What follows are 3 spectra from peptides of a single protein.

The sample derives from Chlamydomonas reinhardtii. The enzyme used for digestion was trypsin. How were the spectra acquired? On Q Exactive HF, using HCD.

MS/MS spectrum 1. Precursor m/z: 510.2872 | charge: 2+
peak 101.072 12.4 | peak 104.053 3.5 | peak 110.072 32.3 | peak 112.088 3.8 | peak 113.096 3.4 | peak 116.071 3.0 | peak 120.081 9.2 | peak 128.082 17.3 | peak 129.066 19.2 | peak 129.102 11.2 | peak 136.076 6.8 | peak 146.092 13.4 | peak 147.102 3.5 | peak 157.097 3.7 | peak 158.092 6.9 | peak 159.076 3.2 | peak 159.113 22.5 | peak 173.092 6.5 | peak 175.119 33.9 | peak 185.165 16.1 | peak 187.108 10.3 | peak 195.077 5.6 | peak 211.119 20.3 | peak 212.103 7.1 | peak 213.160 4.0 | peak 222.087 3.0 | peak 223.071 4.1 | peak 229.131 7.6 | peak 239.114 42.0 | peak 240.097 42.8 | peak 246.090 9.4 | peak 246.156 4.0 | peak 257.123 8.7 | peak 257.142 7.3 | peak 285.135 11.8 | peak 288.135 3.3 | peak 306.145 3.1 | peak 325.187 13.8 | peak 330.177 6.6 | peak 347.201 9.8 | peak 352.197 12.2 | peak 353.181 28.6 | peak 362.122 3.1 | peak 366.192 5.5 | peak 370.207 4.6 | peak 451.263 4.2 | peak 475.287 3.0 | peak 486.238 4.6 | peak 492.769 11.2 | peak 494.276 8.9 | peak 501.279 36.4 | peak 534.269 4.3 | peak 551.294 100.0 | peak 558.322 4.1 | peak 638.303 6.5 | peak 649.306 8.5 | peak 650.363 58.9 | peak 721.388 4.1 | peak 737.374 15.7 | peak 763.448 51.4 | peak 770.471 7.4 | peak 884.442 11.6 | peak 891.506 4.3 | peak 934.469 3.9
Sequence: QQLVGFTAR [firm]
Peak labels:
a1 101.07
immonium R-17 112.09
immonium F 120.08
int VG-28 129.10
int VG 157.10
y1-17 158.09
int TA 173.09
y1 175.12
int LV-28 185.17
int LV 213.16
a2 229.13
b2-18 239.11
b2-17 240.10
y2 246.16
b2 257.12
int GFT-18 288.14
int GFT 306.15
y3-17 330.18
y3 347.20
b3-18 352.20
b3-17 353.18
b3 370.21
b4-18 451.26
y4 494.28
prec-18(2+) 501.28
y5-17 534.27
y5 551.29
y6 650.36
y7 763.45
y8 891.51

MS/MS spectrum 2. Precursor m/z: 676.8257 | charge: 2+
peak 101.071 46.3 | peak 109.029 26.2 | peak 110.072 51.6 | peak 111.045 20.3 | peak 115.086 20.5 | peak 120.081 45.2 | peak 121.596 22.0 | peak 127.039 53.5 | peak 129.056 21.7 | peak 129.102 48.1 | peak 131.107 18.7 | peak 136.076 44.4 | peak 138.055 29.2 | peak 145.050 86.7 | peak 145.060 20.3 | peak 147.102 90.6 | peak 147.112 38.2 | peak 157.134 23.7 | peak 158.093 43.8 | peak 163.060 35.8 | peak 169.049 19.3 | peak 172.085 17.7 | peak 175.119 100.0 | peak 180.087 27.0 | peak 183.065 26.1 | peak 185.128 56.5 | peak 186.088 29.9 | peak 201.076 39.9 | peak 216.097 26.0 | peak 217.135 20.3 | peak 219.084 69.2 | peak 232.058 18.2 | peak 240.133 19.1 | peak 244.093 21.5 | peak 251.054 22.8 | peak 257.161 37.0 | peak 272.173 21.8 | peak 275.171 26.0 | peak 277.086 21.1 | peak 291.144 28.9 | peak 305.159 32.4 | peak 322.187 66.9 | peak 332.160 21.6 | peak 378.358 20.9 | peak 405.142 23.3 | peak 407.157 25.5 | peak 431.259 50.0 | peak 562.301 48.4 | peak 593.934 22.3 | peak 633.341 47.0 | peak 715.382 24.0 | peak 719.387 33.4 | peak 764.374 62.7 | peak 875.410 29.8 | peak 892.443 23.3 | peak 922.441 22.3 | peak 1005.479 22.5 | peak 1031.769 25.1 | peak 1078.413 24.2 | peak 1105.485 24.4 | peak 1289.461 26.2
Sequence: LAM(ox)EQMAMGVQK [firm]
Peak labels:
immonium Q 101.07
y1-18 129.10
y1 147.11
a2 157.13
b2 185.13
y2-18 257.16
y2 275.17
b3 332.16
int M(ox)EQ 405.14
y4 431.26
y5 562.30
y6 633.34
y7 764.37
y8-17 875.41
y8 892.44

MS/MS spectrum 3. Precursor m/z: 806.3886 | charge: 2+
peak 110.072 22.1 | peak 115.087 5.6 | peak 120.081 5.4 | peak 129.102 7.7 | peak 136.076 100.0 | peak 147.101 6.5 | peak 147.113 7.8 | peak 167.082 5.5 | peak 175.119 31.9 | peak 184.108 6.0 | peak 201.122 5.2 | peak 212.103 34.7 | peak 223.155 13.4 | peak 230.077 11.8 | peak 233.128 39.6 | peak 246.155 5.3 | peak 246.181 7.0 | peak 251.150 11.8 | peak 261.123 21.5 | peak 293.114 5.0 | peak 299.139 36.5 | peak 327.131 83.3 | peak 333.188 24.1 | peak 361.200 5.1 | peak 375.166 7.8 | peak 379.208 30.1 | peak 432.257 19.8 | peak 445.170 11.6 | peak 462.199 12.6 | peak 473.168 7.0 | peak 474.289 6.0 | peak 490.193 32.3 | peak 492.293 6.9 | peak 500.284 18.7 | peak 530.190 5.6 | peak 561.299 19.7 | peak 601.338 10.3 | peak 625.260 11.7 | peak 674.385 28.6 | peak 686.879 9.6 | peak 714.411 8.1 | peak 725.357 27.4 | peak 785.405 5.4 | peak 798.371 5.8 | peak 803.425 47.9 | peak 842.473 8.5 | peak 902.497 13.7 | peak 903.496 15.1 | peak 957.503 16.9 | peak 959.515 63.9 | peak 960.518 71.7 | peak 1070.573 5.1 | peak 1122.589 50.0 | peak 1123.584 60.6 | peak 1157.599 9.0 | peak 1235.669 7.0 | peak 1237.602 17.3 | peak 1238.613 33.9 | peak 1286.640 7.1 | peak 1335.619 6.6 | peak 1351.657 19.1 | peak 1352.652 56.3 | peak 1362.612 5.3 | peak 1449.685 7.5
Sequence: YPNDYGVELEVSAR [firm]
Peak labels:
immonium Y 136.08
y1 175.12
int PN-28 184.11
int PN 212.10
int ND 230.08
a2 233.13
y2 246.16
b2 261.12
int PND 327.13
y3 333.19
b3 375.17
y4 432.26
a4 462.20
b4-17 473.17
b4 490.19
y5 561.30
y6 674.39
y7 803.43
y8 902.50
y8 iso1 903.50
y9 959.52
y9 iso1 960.52
y10 1122.59
y10 iso1 1123.58
y11 1237.60
y12 1351.66

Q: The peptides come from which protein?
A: Uncharacterized protein (CHLRE_13g564400v5, A8HRH3).

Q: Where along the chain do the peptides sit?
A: QQLVGFTAR (185-193), YPNDYGVELEVSAR (243-256), LAMEQMAMGVQK (265-276).

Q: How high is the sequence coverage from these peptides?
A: 35 of 403 residues, which is 9%.